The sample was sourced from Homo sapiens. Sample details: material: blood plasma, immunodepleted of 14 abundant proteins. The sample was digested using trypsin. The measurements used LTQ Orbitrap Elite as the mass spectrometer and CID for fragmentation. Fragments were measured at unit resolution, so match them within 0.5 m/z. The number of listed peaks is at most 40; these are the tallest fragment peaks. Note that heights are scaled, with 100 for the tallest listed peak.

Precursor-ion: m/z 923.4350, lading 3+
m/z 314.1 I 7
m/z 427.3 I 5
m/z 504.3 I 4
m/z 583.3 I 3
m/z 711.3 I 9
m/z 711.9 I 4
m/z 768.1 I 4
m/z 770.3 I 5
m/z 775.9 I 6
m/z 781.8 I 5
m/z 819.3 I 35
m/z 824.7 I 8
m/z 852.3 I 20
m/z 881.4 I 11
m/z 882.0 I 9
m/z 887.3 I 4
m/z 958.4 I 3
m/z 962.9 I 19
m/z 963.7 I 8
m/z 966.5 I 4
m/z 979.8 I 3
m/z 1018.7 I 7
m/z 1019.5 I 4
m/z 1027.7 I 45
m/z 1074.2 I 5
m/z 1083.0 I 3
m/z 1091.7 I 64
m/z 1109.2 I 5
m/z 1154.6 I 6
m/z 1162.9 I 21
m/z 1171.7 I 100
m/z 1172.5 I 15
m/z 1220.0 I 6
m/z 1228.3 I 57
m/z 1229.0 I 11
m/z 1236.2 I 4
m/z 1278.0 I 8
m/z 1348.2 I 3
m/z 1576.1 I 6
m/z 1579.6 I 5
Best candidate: (+27.99)-VSVLC(+57.02)QENYLIQEGEEITC(+57.02)KDGR [0.35]; alternatively none of these [0.65]
Peak identities:
m/z 314.1 I 7 ann b3
m/z 427.3 I 5 ann b4
m/z 504.3 I 4 ann unknown
m/z 583.3 I 3 ann unknown
m/z 711.3 I 9 ann y12²⁺
m/z 711.9 I 4 ann unknown
m/z 768.1 I 4 ann y13²⁺
m/z 770.3 I 5 ann unknown
m/z 775.9 I 6 ann unknown
m/z 781.8 I 5 ann unknown
m/z 819.3 I 35 ann y20³⁺
m/z 824.7 I 8 ann y14²⁺
m/z 852.3 I 20 ann y21³⁺
m/z 881.4 I 11 ann y22³⁺
m/z 882.0 I 9 ann unknown
m/z 887.3 I 4 ann unknown
m/z 958.4 I 3 ann b8
m/z 962.9 I 19 ann y16²⁺
m/z 963.7 I 8 ann unknown
m/z 966.5 I 4 ann unknown
m/z 979.8 I 3 ann unknown
m/z 1018.7 I 7 ann unknown
m/z 1019.5 I 4 ann unknown
m/z 1027.7 I 45 ann y17²⁺
m/z 1074.2 I 5 ann unknown
m/z 1083.0 I 3 ann unknown
m/z 1091.7 I 64 ann y18²⁺
m/z 1109.2 I 5 ann unknown
m/z 1154.6 I 6 ann unknown
m/z 1162.9 I 21 ann y19-H2O²⁺ or y19-NH3²⁺
m/z 1171.7 I 100 ann y19²⁺
m/z 1172.5 I 15 ann unknown
m/z 1220.0 I 6 ann unknown
m/z 1228.3 I 57 ann y20²⁺
m/z 1229.0 I 11 ann unknown
m/z 1236.2 I 4 ann unknown
m/z 1278.0 I 8 ann y21²⁺
m/z 1348.2 I 3 ann unknown
m/z 1576.1 I 6 ann unknown
m/z 1579.6 I 5 ann unknown